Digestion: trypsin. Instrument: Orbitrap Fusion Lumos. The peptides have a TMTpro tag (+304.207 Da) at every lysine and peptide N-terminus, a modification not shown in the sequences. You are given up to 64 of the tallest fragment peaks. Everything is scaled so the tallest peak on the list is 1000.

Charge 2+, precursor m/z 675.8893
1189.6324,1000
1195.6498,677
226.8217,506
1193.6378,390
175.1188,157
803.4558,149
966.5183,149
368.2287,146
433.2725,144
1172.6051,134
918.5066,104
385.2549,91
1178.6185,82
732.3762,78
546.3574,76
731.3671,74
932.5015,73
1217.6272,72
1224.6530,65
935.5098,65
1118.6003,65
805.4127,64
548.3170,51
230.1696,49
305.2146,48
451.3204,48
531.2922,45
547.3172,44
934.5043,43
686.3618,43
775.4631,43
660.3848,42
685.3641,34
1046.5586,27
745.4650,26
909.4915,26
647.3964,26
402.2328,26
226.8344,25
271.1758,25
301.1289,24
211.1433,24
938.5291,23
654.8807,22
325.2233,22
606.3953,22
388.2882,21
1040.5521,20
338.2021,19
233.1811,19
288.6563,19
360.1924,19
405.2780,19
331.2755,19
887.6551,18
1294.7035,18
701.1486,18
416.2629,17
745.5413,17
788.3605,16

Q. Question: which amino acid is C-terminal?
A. Arginine, symbol R.

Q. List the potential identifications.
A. QLEQYPLR (almost certain)

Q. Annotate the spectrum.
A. 175.1188: y1 | 271.1758: y2-NH3 | 305.2146: intact tag | 368.2287: y3-NH3 | 385.2549: y3 | 405.2780: a1 | 433.2725: b1 | 531.2922: y4-NH3 | 546.3574: b2 | 548.3170: y4 | 775.4631: a4 | 803.4558: b4 | 805.4127: y6 | 918.5066: y7 | 938.5291: a5 | 966.5183: b5

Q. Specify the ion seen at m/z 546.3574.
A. For m/z 546.3574, the assignment is b2: the first 2 residues (QL), charge 1+.

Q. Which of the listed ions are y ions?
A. y1, y3, y4, y6 and y7.